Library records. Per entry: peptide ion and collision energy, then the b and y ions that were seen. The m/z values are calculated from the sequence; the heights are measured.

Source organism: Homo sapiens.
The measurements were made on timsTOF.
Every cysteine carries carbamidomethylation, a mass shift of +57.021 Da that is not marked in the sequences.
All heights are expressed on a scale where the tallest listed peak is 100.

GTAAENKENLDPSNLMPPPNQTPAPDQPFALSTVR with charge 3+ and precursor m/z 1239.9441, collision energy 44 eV
750.40; 77 <y14++>
777.87; 99 <b15++>
843.39; 49 <b16++>
890.51; 17 <y8>
968.50; 31 <y18++>
1017.03; 100 <y19++>
1018.57; 6 <y9>
1028.50; 18 <b10>
1160.55; 29 <b22++>
1230.65; 54 <y11>
1240.58; 59 <b12>
1244.59; 45 <b24++>
1288.15; 42 <y24++>
1554.74; 22 <b15>
1685.78; 24 <b16>

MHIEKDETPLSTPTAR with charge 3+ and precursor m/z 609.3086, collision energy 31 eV
269.11; 84 <b2>
347.20; 28 <y3>
382.19; 35 <b3>
421.74; 100 <y8++>
442.20; 51 <b7++>
444.26; 78 <y4>
492.73; 39 <b8++>
541.25; 77 <b9++>
545.30; 35 <y5>
597.79; 45 <b10++>
632.34; 61 <y6>
658.35; 50 <y12++>
691.83; 36 <b12++>
722.87; 51 <y13++>
745.42; 46 <y7>
754.36; 11 <b6>
779.41; 46 <y14++>
842.47; 92 <y8>
847.94; 78 <y15++>
883.40; 29 <b7>
943.52; 30 <y9>
984.45; 17 <b8>

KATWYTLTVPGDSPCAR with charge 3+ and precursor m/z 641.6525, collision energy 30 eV
430.19; 100 <y8++>
503.24; 69 <y4>
590.27; 55 <y5>
650.33; 43 <b5>
705.30; 26 <y6>
762.32; 34 <y7>
859.37; 55 <y8>
1064.58; 8 <b9>